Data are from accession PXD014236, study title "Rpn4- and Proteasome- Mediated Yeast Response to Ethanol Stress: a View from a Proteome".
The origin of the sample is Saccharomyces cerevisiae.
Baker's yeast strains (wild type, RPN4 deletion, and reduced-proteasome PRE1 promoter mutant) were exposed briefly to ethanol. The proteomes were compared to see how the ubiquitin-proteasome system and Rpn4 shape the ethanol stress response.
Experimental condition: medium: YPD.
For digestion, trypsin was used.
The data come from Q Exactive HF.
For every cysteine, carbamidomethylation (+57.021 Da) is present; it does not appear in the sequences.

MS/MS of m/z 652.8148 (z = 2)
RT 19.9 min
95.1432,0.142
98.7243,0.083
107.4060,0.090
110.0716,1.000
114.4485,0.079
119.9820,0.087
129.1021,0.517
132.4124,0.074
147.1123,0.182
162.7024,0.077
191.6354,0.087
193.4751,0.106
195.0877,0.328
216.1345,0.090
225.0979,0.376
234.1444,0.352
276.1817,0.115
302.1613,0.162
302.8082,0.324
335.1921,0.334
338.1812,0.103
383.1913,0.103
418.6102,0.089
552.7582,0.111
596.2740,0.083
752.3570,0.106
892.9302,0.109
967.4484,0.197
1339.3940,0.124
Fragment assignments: 110.0716 [imm. H] | 129.1021 [y1-H2O] | 147.1123 [y1] | 195.0877 [internal HG] | 216.1345 [y2-H2O] | 225.0979 [internal SH] | 234.1444 [y2] | 335.1921 [y3] | 338.1812 [b3] | 552.7582 [y11++] | 596.2740 [y12++] | 752.3570 [y7] | 967.4484 [y10]
Proposed peptide: ISHGSACASVTSK
ID confidence: very strong
Close rivals: n/a
Modifications: only the fixed ones
Explained intensity: 67%
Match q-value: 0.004
Measured neutral mass: 1303.615 Da
Peptide ends: one end was not made by the enzyme
Residues the ladder does not order: G4-A6, C7-V10